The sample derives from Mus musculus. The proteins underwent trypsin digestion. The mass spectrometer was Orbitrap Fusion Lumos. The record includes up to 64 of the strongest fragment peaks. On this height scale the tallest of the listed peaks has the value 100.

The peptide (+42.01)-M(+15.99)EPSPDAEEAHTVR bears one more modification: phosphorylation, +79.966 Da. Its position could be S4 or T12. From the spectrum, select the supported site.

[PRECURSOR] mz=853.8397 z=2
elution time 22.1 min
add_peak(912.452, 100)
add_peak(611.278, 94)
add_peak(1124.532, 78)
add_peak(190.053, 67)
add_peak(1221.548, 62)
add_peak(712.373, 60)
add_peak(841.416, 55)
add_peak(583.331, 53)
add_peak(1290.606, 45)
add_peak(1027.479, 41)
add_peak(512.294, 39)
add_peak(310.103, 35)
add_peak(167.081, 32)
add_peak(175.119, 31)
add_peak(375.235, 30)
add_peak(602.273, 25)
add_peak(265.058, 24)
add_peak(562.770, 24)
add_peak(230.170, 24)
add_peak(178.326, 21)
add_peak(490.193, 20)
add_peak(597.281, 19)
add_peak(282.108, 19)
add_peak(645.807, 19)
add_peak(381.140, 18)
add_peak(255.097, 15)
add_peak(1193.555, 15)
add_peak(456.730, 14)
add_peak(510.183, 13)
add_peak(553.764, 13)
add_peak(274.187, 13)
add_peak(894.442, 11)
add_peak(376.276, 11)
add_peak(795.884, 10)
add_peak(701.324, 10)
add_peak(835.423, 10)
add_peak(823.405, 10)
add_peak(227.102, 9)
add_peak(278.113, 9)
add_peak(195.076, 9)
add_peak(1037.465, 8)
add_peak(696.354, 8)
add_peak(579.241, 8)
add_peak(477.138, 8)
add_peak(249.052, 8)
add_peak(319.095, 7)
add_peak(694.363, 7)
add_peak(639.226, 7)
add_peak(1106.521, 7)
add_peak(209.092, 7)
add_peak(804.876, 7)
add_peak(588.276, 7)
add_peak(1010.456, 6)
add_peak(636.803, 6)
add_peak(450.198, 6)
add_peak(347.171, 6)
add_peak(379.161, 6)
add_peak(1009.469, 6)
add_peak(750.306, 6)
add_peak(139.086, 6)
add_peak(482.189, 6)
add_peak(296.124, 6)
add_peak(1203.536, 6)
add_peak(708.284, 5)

Checked against y(6) at 712.373, y(8) at 912.452 and y(10) at 1124.532: S4 fits, no fit for T12. The modified residue is S4: (+42.01)-M(+15.99)EPS(+79.97)PDAEEAHTVR.

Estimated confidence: almost certain
Fragment assignments:
  175.119 y(1)
  190.053 b(1)
  209.092 int EP-H2O
  227.102 int EP
  255.097 b(2)-CH4SO
  265.058 int PS(+79.97)
  274.187 y(2)
  319.095 b(2)
  375.235 y(3)
  456.730 y(8)++
  477.138 int PS(+79.97)PD
  512.294 y(4)
  553.764 y(10)-H2O++
  562.770 y(10)++
  583.331 y(5)
  597.281 y(11)-H3PO4++
  645.807 y(12)-H3PO4++
  694.363 y(6)-H2O
  712.373 y(6)
  750.306 y(13)-H2O++
  823.405 y(7)-H2O
  841.416 y(7)
  894.442 y(8)-H2O
  912.452 y(8)
  1009.469 y(9)-H2O
  1010.456 y(9)-NH3
  1027.479 y(9)
  1106.521 y(10)-H2O
  1124.532 y(10)
  1193.555 y(11)-H3PO4
  1290.606 y(12)-H3PO4